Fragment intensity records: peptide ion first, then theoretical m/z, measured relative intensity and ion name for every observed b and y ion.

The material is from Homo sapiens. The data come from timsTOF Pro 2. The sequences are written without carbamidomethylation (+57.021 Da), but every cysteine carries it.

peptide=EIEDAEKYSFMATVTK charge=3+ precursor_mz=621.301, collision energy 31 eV
248.160/80.57% y2
347.229/56.93% y3
399.215/48.61% y7++
448.277/13.89% y4
519.314/100.00% y5
588.310/58.35% y10++
650.354/97.22% y6
687.283/56.93% b6
688.350/65.28% y12++
745.863/38.89% y13++
797.423/34.72% y7
810.385/58.35% y14++
866.927/16.66% y15++
884.455/69.43% y8
1047.518/34.72% y9
1065.474/31.93% b9

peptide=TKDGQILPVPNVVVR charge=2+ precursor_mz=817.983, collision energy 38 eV
230.150/31.81% b2
345.177/45.46% b3
472.324/23.86% y4
530.257/39.77% b5
586.367/26.15% y5
643.341/42.04% b6
683.420/97.71% y6
756.425/100.00% b7
782.488/12.50% y7
879.541/59.08% y8
952.546/29.54% b9
992.625/26.15% y9
1105.709/39.77% y10
1233.768/27.27% y11
1290.789/23.86% y12
1405.816/30.69% y13

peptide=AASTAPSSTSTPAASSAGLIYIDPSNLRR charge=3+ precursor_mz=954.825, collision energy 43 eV
331.161/100.00% b4
371.720/33.74% y6++
742.432/12.05% y6
831.452/28.91% y15++
1045.055/71.09% y20++
1095.579/43.38% y21++
1130.532/13.26% b13
1139.095/12.05% y22++
1182.611/26.51% y23++
1231.138/45.78% y24++

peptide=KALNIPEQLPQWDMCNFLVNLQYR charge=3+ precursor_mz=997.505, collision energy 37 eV
338.182/20.42% y2
427.266/31.69% b4
466.241/41.55% y3
504.298/16.91% b9++
540.350/100.00% b5
552.824/31.69% b10++
579.325/53.52% y4
583.819/29.57% y9++
616.854/40.84% b11++
663.835/30.27% y10++
693.368/49.29% y5
709.893/30.98% b12++
729.355/40.14% y11++
766.446/23.24% b7
767.407/18.31% b13++
792.436/29.57% y6
832.927/38.04% b14++
879.908/33.11% y13++
894.504/7.75% b8
905.520/41.55% y7
912.942/19.02% b15++
969.964/36.62% b16++
992.464/54.25% y15++
1007.588/59.13% b9
1043.498/77.44% b17++
1049.006/16.91% y16++
1052.589/35.21% y8
1100.040/18.31% b18++
1149.574/21.83% b19++
1166.632/16.91% y9
1206.596/7.75% b20++
1226.083/43.65% y19++
1232.700/21.83% b11
1263.138/7.04% b21++
1326.662/40.84% y10
1327.167/26.05% b22++
1396.188/28.88% y22++
1408.699/8.45% b23++
1418.779/16.91% b12
1431.707/16.91% y23++
1457.703/8.45% y11
1533.806/14.78% b13
1572.730/8.45% y12
1664.846/16.20% b14

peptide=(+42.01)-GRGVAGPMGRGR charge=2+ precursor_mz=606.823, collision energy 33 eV
412.230/98.34% b4
576.303/63.92% y5
730.378/80.32% y7
768.382/98.34% b8
801.415/100.00% y8
900.483/42.63% y9
957.505/63.92% y10
1038.526/70.51% b11

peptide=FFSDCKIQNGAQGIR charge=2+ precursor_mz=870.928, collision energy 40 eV
345.224/32.84% y3
382.176/38.79% b3
473.283/16.42% y4
601.342/61.18% y6
657.234/16.42% b5
715.385/100.00% y7
785.329/14.93% b6
843.443/32.84% y8
956.527/32.84% y9
1084.622/17.91% y10
1244.653/50.73% y11
1359.680/14.93% y12
1566.737/41.80% b14

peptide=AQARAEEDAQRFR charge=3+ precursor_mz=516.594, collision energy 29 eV
271.140/19.68% b3
322.187/7.10% y2
339.196/100.00% y5++
396.709/15.48% y6++
427.241/18.07% b4
461.230/7.74% y7++
471.717/17.74% b9++
478.288/7.10% y3
561.270/30.32% y9++
613.797/13.87% b11++
627.321/3.55% b6
677.384/3.55% y5
756.363/24.19% b7
871.390/23.88% b8
942.428/7.74% b9
1121.533/18.71% y9
1226.587/3.87% b11

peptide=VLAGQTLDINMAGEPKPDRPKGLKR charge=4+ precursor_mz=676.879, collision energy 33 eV
213.160/58.50% b2
427.788/81.93% y7++
469.277/26.59% b5
533.828/11.70% y9++
570.325/26.59% b6
597.875/72.36% y10++
646.401/100.00% y11++
698.467/28.74% y6
739.434/68.07% y13++
774.952/26.59% y14++
840.472/10.64% y15++
897.494/31.91% y16++
925.969/41.48% b18++
954.036/12.77% y17++
1011.549/47.88% y18++
1025.563/52.15% b10
1068.091/45.75% y19++
1118.615/26.59% y20++

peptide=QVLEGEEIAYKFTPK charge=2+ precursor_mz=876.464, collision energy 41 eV
228.134/71.78% b2
244.166/54.10% y2
341.218/57.67% b3
345.213/100.00% y3
470.261/54.10% b4
492.282/24.71% y4
620.377/24.71% y5
783.440/23.54% y6
785.368/16.47% b7
854.477/38.82% y7
898.452/12.94% b8
967.561/14.12% y8
969.489/50.59% b9
1096.604/62.35% y9
1132.552/11.77% b10
1225.646/25.88% y10
1260.647/25.88% b11
1282.668/100.00% y11
1407.715/14.12% b12
1411.710/36.47% y12
1508.763/11.77% b13
1524.794/27.05% y13

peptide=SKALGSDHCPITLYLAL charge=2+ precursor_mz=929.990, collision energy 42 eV
287.171/53.08% b3
316.223/91.85% y3
400.255/22.45% b4
479.286/77.54% y4
544.309/46.95% b6
659.336/63.28% b7
693.418/100.00% y6
796.395/20.41% b8
956.425/48.97% b9
1166.562/20.41% b11
1200.645/51.03% y10
1267.610/53.08% b12
1380.694/44.90% b13
1402.703/20.41% y12
1543.757/40.82% b14
1656.841/20.41% b15

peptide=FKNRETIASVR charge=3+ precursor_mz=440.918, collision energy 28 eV
338.182/41.02% b5++
361.219/47.44% y3
388.706/19.23% b6++
432.257/100.00% y4
466.270/39.75% y8++
523.291/66.02% y9++
524.283/17.31% b9++
545.341/42.94% y5
546.315/39.75% b4
587.339/37.18% y10++
646.388/57.03% y6
675.357/25.63% b5
775.431/17.94% y7
776.405/21.79% b6
960.526/37.82% b8

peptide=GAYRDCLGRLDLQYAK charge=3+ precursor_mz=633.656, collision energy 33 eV
292.129/12.74% b3
369.195/19.10% y6++
381.213/26.12% y3
448.230/24.84% b4
509.272/12.74% y4
525.251/63.04% b9++
532.298/18.47% y9++
563.257/15.92% b5
581.793/7.64% b10++
588.840/57.96% y10++
622.356/7.64% y5
639.306/69.43% b11++
668.856/13.38% y11++
695.848/100.00% b12++
723.288/31.20% b6
726.369/36.30% y12++
737.383/14.65% y6
759.878/58.59% b13++
841.409/43.31% b14++
850.467/14.65% y7
876.928/14.65% b15++
885.951/8.28% y14++
893.393/17.20% b8